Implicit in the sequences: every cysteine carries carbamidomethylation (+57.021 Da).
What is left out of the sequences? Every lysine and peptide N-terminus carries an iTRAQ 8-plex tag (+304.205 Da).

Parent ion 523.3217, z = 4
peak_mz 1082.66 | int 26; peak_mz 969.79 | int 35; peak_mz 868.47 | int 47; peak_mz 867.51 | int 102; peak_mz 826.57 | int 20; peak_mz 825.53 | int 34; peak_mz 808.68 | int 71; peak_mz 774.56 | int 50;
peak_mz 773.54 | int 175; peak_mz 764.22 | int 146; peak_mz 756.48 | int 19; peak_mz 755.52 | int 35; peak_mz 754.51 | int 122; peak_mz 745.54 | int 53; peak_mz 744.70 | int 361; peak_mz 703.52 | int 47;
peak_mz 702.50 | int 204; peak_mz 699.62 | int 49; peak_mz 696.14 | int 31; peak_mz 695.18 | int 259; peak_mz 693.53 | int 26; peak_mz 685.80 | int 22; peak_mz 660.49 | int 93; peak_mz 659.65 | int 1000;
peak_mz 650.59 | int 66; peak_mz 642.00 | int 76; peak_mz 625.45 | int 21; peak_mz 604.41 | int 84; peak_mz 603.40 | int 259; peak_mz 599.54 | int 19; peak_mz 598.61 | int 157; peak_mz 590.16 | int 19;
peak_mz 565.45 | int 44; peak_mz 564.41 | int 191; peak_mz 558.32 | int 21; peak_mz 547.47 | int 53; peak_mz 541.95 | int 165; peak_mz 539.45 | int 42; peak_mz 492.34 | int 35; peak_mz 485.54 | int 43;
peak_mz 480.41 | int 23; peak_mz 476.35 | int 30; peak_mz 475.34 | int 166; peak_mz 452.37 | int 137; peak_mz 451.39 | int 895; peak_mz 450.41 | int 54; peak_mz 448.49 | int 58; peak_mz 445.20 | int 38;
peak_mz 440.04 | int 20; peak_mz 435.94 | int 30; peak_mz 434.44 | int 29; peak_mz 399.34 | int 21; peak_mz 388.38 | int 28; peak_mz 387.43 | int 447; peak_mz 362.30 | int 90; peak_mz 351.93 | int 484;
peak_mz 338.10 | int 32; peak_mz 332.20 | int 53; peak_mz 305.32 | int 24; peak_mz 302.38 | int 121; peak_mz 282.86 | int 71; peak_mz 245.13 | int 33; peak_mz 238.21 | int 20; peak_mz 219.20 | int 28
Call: GLQVAPVLLSDELK
Estimated confidence: near certain
Chemical formula: C81[13C]14H164N22[15N]2O27
Monoisotopic mass: 2089.2608 Da
Precursor mass error: -1.5 ppm
Share of listed intensity explained: 81%
Neutral mass: 2089.258 Da
Fragment matches: 659.65 -> y9++ | 451.39 -> y1+ | 351.93 -> b4++ | 387.43 -> b5++ | 744.70 -> y11++ | 603.40 -> b3+ | 695.18 -> y10++ | 702.50 -> b4+ | 564.41 -> y2+ | 773.54 -> b5+ | 475.34 -> b2+ | 541.95 -> b8++ | 598.61 -> b9++ | 764.22 -> b12++ | 452.37 -> y1+ iso1 | 302.38 -> b3++ | 362.30 -> b1+ | 604.41 -> b3+ iso1 | 642.00 -> b10++ | 282.86 -> y2++ | 547.47 -> y2-NH3+ | 774.56 -> b5+ iso1 | 699.62 -> b11++ | 703.52 -> b4+ iso1 | 565.45 -> y2+ iso1 | 485.54 -> b7++ | 969.79 -> b7+ | 1082.66 -> b8+ | 693.53 -> y3+

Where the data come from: The sample was sourced from Rattus rattus. Conditions of this sample: material: INS-1E insulinoma cells; strain: INS-1E. The protease here was trypsin. MS instrument: LTQ Orbitrap Velos | fragmentation: CID. The fragment scans are low resolution (about ±0.5 m/z).